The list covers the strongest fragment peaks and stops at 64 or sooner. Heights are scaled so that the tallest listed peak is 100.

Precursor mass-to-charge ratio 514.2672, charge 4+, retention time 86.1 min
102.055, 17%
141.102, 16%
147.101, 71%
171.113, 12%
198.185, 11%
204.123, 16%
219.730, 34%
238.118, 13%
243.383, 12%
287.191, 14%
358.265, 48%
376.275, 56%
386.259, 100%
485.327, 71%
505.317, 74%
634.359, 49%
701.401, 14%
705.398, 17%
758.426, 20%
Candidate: (+229.16)-GVVT(+79.97)N(+0.98)GLDVSPAEEK(+229.16)
Assignment confidence: 85%
Not ruled out: none found
Formula: C80[13C]8H147N18[15N]2O33P
Calculated mass: 2053.0386 Da
Mass error: +0.5 ppm
Species: Mus musculus
Precursor neutral mass: 2053.040 Da
Peak identities: 376.275: y1, 505.317: y2, 634.359: y3, 705.398: y4, 287.191: b1, 386.259: b2, 485.327: b3, 358.265: a2, 171.113: int(GL), 102.055: E immonium

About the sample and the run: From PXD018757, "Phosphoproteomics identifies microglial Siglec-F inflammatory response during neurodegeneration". The sample analysed here came from Mus musculus. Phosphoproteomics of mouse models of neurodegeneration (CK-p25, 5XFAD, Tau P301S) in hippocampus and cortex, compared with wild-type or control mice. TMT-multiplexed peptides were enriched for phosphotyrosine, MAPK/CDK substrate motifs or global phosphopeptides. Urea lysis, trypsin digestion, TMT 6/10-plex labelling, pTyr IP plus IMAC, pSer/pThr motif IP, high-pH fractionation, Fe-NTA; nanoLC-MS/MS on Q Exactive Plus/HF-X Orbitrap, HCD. Sample details: method: TMT labelled, phosphopeptide enrichment, LC-MS/MS. Proteins were cut into peptides with trypsin. Note that fragmentation was by HCD.